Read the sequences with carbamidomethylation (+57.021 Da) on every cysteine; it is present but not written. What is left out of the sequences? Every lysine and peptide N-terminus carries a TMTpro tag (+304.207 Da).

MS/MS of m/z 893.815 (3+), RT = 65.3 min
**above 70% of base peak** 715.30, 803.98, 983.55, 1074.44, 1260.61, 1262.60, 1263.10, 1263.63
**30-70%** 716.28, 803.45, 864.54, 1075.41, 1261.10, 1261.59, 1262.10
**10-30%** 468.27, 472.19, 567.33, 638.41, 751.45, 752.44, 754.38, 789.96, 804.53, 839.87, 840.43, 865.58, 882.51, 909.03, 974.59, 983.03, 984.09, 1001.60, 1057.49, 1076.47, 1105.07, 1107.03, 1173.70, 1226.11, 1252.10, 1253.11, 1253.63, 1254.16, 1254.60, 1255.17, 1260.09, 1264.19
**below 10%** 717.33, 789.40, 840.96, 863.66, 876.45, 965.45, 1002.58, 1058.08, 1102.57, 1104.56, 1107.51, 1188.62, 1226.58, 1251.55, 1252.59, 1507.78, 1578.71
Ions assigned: [(472.19, "y3 +HCR"), (715.30, "y5 +NE"), (1074.44, "y8 +PFD"), (789.40, "y10^2+ +AK"), (839.87, "y11^2+ +T"), (965.45, "y13^2+ +IH"), (1107.03, "y16^2+ +VAL"), (468.27, "b1 +Y"), (567.33, "b2 +V"), (638.41, "b3 +A"), (751.45, "b4 +L"), (864.54, "b5 +I"), (1001.60, "b6 +H"), (1102.57, "b7 +T"), (1173.70, "b8 +A"), (803.98, "b9^2+ +K"), (983.03, "b12^2+ +PFD"), (1105.07, "b14^2+ +NE"), (1253.63, "b16^2+ +HC"), (1057.49, "y15^2+ or y8-17"), (716.28, "y5 iso1"), (752.44, "b4 iso1"), (865.58, "b5 iso1"), (1002.58, "b6 iso1")]
Likeliest peptide: YVALIHTAKPFDNEHCR
Reliability: 0.99
Alternatives: nothing close
Modified residues: only the fixed ones
Formula: C108[13C]14H189N29[15N]4O32S
Intensity explained: 34%
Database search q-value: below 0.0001
Protein: Oligopeptide ABC transporter, periplasmic oligopeptide-binding protein OppA (KY5_5630, A0A291QGG7)
Location: 328-344
Protein's organism: Streptomyces formicae
Observed mass: 2678.423 Da

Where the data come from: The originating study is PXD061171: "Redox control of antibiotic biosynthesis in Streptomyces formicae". Organism: Streptomyces formicae. Conditions of this sample: material: whole-cell biomass; medium: SFM agar; time: 5 days growth. Digest: trypsin. These are CID spectra acquired on Orbitrap Eclipse. Fragments were measured at unit resolution, so match them within 0.5 m/z.